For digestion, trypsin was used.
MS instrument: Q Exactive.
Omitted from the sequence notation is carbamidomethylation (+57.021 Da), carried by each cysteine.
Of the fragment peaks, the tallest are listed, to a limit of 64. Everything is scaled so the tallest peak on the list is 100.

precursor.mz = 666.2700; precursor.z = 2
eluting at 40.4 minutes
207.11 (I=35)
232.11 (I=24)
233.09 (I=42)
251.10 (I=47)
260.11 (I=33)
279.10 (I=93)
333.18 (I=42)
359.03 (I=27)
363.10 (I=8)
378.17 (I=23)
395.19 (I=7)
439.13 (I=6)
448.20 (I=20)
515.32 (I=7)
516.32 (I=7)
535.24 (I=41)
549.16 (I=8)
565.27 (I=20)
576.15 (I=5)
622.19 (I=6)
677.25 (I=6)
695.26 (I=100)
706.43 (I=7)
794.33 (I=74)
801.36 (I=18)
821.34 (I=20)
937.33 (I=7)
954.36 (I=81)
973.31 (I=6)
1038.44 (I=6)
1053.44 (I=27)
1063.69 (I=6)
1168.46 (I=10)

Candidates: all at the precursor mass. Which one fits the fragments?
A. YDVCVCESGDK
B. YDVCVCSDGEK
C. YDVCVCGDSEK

Option: B; peptide: YDVCVCSDGEK. Matching b and y ions: 8 for A, 10 for B and 8 for C.

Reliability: probable, 90%
Interpreted peaks: 232.11 is internal VC-CO | 251.10 is a2 | 260.11 is internal VC | 279.10 is b2 | 333.18 is y3 | 363.10 is internal CSD | 378.17 is b3 | 448.20 is y4 | 535.24 is y5 | 677.25 is y6-H2O | 695.26 is y6 | 794.33 is y7 | 937.33 is y8-NH3 | 954.36 is y8 | 1053.44 is y9 | 1168.46 is y10